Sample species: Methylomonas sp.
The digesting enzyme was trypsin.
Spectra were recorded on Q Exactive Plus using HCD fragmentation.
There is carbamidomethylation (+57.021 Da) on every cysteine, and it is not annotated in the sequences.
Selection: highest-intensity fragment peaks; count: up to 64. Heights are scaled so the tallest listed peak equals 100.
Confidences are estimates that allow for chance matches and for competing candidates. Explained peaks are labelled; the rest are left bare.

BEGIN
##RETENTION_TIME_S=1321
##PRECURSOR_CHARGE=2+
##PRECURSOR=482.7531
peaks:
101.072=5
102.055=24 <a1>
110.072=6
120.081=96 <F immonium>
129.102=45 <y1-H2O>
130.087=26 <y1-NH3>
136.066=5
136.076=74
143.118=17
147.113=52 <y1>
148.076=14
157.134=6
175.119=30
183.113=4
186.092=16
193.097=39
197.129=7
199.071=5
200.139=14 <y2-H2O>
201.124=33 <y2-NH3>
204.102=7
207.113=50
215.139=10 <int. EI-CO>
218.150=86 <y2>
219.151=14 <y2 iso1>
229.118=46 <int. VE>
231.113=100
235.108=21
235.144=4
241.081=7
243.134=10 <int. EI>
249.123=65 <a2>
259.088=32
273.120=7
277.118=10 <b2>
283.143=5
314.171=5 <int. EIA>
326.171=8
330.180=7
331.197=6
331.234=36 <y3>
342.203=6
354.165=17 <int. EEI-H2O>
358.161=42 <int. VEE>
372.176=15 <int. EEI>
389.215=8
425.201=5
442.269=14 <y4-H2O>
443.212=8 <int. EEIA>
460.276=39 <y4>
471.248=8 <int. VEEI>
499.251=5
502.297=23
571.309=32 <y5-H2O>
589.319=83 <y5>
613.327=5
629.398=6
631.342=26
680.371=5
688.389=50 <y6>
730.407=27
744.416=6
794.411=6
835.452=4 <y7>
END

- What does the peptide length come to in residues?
  It contains 8 residues.

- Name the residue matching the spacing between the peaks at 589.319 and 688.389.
  The peaks are 99.070 apart, matching valine (V) with residue mass 99.068.

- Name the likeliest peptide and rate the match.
  1) EFVEEIAK: 99%

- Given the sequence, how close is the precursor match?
  With a calculated m/z of 482.7529, the error comes to +0.3 ppm.

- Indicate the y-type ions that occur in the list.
  y1, y2, y3, y4, y5, y6 and y7.

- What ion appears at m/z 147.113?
  m/z 147.113 is labelled y1, which refers to the last residue (K), charge 1+.